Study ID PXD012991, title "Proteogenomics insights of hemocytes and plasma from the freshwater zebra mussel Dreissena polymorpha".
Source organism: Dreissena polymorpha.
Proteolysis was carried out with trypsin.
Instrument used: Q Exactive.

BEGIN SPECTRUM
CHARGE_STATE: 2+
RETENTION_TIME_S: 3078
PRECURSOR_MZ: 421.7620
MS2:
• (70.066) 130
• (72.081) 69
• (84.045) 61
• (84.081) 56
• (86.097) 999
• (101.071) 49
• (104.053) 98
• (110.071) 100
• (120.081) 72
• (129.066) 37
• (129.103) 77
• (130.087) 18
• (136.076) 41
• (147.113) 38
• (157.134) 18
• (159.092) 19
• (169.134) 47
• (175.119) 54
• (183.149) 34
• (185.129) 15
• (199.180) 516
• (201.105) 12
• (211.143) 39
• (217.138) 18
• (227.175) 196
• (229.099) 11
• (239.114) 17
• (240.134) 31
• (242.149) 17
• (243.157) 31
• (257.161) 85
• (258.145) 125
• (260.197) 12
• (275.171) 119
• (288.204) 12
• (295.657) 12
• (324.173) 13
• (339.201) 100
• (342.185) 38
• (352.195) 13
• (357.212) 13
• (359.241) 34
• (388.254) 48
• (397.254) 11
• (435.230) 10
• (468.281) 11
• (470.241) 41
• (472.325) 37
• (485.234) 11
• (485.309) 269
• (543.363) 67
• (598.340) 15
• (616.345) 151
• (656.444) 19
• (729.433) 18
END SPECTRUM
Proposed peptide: LLMPLQK
Reliability: 0.99
Other candidates: none
PTMs: none | Monoisotopic mass: 841.5095 Da | Precursor mass error: -0.1 ppm | Share of listed intensity explained: 81% | Protein: Tyrosine-protein kinase (DPMN_115108, A0A9D4QTG2) | Position in protein: 163-169 | Taxon: Dreissena polymorpha | Measured neutral mass: 841.509 Da | Stretches of unproven order: none
Fragment assignments: y1 = 147.11, y2 = 275.17, y3 = 388.25, y4 = 485.31, y4++ = 243.16, y5 = 616.35, y6 = 729.43, b2 = 227.18, y1-H2O = 129.10, y1-NH3 = 130.09, y2-H2O = 257.16, y2-NH3 = 258.15, y4-NH3 = 468.28, a2 = 199.18, internal PL-CO = 183.15, internal MP-CO = 201.11, internal PL = 211.14, internal MP = 229.10, internal LQ = 242.15, internal PLQ = 339.20, internal LMP = 342.19, internal MPLQ = 470.24, imm(P) = 70.07, imm(Q-NH3) = 84.05, imm(K-NH3) = 84.08, imm(L/I) = 86.10, imm(Q) = 101.07, imm(M) = 104.05